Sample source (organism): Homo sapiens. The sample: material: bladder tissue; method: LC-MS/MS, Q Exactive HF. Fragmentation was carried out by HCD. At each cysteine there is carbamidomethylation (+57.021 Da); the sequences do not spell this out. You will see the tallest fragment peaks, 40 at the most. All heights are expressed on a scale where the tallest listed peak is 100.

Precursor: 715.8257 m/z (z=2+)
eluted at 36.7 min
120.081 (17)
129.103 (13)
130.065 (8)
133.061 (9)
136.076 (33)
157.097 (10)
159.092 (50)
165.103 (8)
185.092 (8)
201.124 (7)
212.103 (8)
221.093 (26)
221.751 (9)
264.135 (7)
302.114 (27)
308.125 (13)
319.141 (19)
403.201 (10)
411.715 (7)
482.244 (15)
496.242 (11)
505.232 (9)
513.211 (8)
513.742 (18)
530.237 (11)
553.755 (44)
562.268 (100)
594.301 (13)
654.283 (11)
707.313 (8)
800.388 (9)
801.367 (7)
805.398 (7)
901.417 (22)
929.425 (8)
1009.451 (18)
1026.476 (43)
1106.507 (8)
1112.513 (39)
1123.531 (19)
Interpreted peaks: 133.061 [y(1)], 136.076 [imm Y], 157.097 [internal SP-CO], 159.092 [imm W], 185.092 [internal SP], 212.103 [internal PN], 221.093 [b(2)], 302.114 [y(2)-NH3], 308.125 [b(3)], 319.141 [y(2)], 505.232 [y(8)-NH3++], 513.211 [y(4)-NH3], 513.742 [y(8)++], 530.237 [y(4)], 553.755 [y(9)-NH3++], 562.268 [y(9)++], 594.301 [internal PPQRD], 707.313 [precursor-NH3++], 801.367 [y(6)], 901.417 [b(8)], 929.425 [y(7)], 1009.451 [y(8)-NH3], 1026.476 [y(8)], 1106.507 [y(9)-NH3], 1112.513 [b(10)], 1123.531 [y(9)]
Leading candidate: YGSPPQRDPNWN, 0.99
Modifications: none | Monoisotopic mass: 1429.6375 Da | Error: -0.4 ppm | Share of listed intensity explained: 81% | Protein match: Protein CASC3 (CASC3, O15234) | Taxon: Homo sapiens | Measured neutral mass: 1429.637 Da